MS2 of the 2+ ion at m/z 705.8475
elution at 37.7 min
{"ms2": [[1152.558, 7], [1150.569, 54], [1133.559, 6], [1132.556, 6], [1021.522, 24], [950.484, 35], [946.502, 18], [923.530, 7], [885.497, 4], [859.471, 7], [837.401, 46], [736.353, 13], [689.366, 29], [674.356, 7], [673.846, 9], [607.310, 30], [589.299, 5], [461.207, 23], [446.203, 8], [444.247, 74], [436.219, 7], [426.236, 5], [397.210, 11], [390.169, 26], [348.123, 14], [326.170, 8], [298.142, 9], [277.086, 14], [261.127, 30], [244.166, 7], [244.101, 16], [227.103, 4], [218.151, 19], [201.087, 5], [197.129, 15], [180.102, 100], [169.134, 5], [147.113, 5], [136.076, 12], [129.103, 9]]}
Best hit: LM(ox)EALTEYPEAK [99%]
Elemental formula: C62H99N13O22S; Monoisotopic mass: 1409.6748 Da; Share of listed intensity explained: 70%; Source protein: Cyclic nucleotide-gated channel alpha-3 (CNGA3, Q16281); Location: 584-595; Taxon: Homo sapiens; Stretches of unproven order: L1-M2, P9-E10
Annotated peaks: 129.103: y1-H2O, 136.076: Y immonium, 147.113: y1, 197.129: b2-CH4SO, 201.087: int(EA), 218.151: y2, 227.103: int(PE), 261.127: b2, 277.086: int(M(ox)E), 298.142: int(PEA), 326.170: b3-CH4SO, 348.123: int(M(ox)EA), 390.169: b3, 397.210: b4-CH4SO, 426.236: y4-H2O, 444.247: y4, 461.207: b4, 589.299: y5-H2O, 607.310: y5, 673.846: parent-CH4SO++, 736.353: y6, 837.401: y7, 950.484: y8, 1021.522: y9, 1132.556: y10-H2O, 1133.559: y10-H2O M+1, 1150.569: y10

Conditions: The specimen is from Homo sapiens. Fragmented using HCD.